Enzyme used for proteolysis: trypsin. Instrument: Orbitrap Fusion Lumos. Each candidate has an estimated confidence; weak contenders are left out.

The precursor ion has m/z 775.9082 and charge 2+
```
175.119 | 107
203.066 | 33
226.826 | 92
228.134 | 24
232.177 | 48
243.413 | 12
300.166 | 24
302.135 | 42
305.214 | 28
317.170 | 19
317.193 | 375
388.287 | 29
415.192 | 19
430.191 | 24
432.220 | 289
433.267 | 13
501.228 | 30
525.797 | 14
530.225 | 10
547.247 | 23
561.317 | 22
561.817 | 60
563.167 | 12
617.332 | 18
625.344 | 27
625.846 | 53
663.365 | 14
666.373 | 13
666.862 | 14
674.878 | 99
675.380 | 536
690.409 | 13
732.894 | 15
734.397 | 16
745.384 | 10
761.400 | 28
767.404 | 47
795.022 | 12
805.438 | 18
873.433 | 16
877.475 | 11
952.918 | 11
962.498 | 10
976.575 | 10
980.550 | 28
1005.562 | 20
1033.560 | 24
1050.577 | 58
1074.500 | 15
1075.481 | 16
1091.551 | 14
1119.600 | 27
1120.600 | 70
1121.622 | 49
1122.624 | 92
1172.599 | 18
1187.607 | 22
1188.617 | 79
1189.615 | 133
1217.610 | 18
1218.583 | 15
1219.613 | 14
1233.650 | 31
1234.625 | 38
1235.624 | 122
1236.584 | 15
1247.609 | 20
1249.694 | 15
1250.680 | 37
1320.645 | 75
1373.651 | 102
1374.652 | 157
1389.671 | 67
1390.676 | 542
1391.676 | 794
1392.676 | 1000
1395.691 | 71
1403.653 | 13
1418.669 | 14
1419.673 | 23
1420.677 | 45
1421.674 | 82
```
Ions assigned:
ion	m/z
y1	175.119
y3	317.193
y4	432.220
y5	547.247
y7	1050.577
y7^2	525.797
y8	1121.622
y8^2	561.317
y9^2	625.344
y10^2	674.878
b2	203.066
b3	302.135
b4	430.191
b5	501.228
b8	1119.600
b9	1234.625
y3-NH3	300.166
y4-NH3	415.192
y5-NH3	530.225
y7-NH3	1033.560
internal-K[TMTpro]DD	663.365
internal-AAK[TMTpro]D	690.409
internal-AK[TMTpro]DD	734.397
tag ion	305.214
Hits:
#1 SDVQAAK[TMTpro]DDAAR | almost certain, 99%
PTMs: a TMTpro tag on K7; Chemical formula: C57[13C]7H108N18[15N]2O24; Calculated mass: 1549.8021 Da; Share of listed intensity explained: 22%; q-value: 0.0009; Precursor neutral mass: 1549.802 Da